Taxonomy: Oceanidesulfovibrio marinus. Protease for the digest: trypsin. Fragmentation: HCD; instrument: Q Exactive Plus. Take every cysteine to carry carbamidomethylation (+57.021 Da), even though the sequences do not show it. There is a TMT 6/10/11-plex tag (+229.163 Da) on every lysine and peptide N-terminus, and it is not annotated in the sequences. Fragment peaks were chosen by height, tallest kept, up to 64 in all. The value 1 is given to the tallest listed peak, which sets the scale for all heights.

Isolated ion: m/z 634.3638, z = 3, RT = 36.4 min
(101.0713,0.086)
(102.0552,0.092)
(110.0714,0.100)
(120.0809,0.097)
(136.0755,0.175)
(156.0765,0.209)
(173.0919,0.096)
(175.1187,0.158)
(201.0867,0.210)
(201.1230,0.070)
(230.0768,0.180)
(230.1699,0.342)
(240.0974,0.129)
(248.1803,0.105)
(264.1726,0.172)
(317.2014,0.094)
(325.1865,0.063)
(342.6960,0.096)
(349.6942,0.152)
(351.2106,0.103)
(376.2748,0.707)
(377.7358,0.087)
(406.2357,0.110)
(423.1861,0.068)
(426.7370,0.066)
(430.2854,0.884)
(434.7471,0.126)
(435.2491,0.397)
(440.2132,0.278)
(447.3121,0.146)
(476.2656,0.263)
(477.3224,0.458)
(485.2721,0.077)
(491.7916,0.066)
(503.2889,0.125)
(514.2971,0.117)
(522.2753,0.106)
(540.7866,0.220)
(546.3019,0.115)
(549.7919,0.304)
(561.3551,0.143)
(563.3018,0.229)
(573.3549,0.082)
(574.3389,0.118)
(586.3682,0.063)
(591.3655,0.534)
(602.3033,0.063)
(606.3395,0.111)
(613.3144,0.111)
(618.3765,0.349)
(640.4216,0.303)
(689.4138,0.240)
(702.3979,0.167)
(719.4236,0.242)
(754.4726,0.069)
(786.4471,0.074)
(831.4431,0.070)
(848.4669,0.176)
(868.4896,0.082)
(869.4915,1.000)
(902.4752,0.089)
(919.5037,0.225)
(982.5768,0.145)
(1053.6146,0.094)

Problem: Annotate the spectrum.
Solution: 101.0713 is immonium Q, 102.0552 is immonium E, 173.0919 is internal AE-CO, 201.0867 is internal AE, 230.0768 is internal ND, 230.1699 is whole tag, 317.2014 is b1, 325.1865 is internal PLN, 351.2106 is y4-H2O++, 376.2748 is y1, 430.2854 is b2, 440.2132 is internal PLND, 477.3224 is y2, 573.3549 is y3-H2O, 574.3389 is y3-NH3, 591.3655 is y3, 640.4216 is b4, 702.3979 is y4-NH3, 719.4236 is y4, 831.4431 is y5-NH3, 848.4669 is y5, 869.4915 is b6, 902.4752 is y6-NH3, 919.5037 is y6, 982.5768 is b7, 1053.6146 is b8

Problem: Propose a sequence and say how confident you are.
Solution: SIPLNDIAEQNTK 99%

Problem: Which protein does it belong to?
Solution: Glycine betaine/L-proline ABC transporter substrate-binding protein ProX (proX, A0A6P1ZF96), residues 293 to 305.

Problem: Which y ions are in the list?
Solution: y1, y2, y3, y4, y5 and y6.